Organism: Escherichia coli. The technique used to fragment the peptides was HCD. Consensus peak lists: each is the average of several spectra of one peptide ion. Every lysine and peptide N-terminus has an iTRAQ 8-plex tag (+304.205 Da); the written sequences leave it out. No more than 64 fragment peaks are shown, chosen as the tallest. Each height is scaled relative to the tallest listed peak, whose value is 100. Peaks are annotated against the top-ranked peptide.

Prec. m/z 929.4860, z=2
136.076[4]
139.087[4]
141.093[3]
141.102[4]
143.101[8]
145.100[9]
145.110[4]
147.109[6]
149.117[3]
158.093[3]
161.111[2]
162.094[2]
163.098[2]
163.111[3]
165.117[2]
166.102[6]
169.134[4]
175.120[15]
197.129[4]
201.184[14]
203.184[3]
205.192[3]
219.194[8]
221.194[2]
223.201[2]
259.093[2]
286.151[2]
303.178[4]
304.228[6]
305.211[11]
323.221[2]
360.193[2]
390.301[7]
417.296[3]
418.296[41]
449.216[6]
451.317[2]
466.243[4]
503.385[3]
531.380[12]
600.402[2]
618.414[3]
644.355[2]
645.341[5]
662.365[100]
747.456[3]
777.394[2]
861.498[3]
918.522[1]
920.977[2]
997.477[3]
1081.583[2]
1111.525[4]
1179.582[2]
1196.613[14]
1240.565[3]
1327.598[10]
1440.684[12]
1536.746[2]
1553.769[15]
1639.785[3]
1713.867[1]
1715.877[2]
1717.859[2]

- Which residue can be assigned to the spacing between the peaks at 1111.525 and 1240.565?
  Observed difference: 129.040. Matching residue: glutamate (E). Residue mass: 129.043.

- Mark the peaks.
  662.365  y6
418.296  b1
175.120  y1
1196.613  b8
531.380  b2
1440.684  y13
305.211  tag ion
1327.598  y12
390.301  a1
449.216  y4-NH3
645.341  y6-NH3
197.129  internal-PV
303.178  y3
1111.525  y10
136.076  Y immonium
466.243  y4
169.134  internal-PV-CO
747.456  b4
158.093  y1-NH3
618.414  b3
861.498  b5
503.385  a2
1240.565  y11
997.477  y9
286.151  y3-NH3
360.193  internal-PVY
777.394  y7
600.402  b3-H2O
920.977  precursor-NH3 2+
1081.583  b7
1179.582  b8-NH3
918.522  b6

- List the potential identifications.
  LLSENGYDPVYGAR
Posterior probability: 99%

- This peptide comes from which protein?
  Chaperone protein ClpB (clpB, P63284), residues 802 to 815.